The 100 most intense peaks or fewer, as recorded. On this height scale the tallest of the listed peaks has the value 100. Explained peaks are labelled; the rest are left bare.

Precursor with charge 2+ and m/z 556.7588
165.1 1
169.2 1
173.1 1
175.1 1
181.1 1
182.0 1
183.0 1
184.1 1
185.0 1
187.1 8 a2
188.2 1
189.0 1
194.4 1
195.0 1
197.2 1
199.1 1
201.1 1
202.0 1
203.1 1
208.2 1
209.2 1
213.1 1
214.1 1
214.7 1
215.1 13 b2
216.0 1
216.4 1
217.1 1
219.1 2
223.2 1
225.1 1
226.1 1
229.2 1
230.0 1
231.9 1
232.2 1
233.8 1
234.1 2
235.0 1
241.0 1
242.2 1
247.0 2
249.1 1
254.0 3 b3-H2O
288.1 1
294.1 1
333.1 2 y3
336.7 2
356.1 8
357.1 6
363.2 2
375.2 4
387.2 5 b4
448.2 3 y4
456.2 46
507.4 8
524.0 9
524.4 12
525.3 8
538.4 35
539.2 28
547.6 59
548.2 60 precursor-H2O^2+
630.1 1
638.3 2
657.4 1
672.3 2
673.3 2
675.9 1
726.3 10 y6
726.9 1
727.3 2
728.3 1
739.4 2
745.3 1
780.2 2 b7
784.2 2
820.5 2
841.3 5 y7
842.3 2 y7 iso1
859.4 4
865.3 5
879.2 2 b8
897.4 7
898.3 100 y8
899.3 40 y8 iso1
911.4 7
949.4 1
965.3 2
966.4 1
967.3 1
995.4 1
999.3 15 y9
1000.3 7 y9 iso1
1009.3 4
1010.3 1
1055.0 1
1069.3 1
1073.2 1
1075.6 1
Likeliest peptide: LTGDYDDVSK
Probability correct: 0.99
Precursor error: -0.3 ppm | Matched intensity: 48% | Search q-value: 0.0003 | Source protein: Autophagy-related protein 11 (ATG11, Q12527) | Stretches of unproven order: Y5-D6, S9-K10

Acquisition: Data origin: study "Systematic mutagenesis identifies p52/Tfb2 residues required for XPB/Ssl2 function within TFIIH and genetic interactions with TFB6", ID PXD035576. Species sampled: Saccharomyces cerevisiae. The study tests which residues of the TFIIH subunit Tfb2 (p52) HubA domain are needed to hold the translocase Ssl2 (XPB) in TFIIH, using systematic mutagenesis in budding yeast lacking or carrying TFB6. Sample details: material: Rad3-protein A immunoprecipitate (TFIIH) from whole-cell extract; medium: CSM minus leucine; extract: IgG pull-down, TEV elution, trypsin digest. The sample was digested using trypsin. The experiment used Orbitrap Eclipse as its mass spectrometer. The fragment scans are low resolution (about ±0.5 m/z).